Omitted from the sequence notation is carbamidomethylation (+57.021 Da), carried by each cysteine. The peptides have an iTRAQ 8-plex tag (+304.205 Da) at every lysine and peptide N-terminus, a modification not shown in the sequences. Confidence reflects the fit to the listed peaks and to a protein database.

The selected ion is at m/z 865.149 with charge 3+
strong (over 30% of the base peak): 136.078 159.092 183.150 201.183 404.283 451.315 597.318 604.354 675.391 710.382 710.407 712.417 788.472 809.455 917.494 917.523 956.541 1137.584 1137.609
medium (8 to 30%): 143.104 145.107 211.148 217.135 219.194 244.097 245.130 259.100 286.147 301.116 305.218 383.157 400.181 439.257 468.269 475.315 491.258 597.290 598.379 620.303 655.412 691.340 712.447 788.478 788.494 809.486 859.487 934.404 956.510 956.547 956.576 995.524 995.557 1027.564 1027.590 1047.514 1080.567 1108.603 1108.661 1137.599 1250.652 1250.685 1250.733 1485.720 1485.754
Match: YELVWIPILDLNEAESTQR
Confidence: 99%
PTMs: only the fixed ones; Elemental formula: C111[13C]7H185N28[15N]O36; Matched intensity: 18%; Bonds covered: 10 of 18; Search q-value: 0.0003; Protein: Protein SIEVE ELEMENT OCCLUSION B (Ahy_A06g029900, A0A445CUI0); Residues: 391-409; Species: Arachis hypogaea; Observed mass: 2592.425 Da; Residues the ladder does not order: P7-D10, L11-E13, S16-R19
Interpreted peaks: 491.26 y4, 620.30 y5, 691.34 y6, 1047.51 y9, 1485.75 y13, 468.27 b1, 597.32 b2, 710.41 b3, 809.49 b4, 995.56 b5, 286.15 y2-NH3, 136.08 Y immonium, 159.09 W immonium

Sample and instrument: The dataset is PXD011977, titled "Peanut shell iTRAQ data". Species: Arachis hypogaea. Conditions of this sample: run type: fraction series; material: shell; extract: high-pH reversed-phase peptide fraction; itraq channels: mixed treatment conditions. Peptides were generated by digestion with trypsin. Note that the instrument was TripleTOF 5600.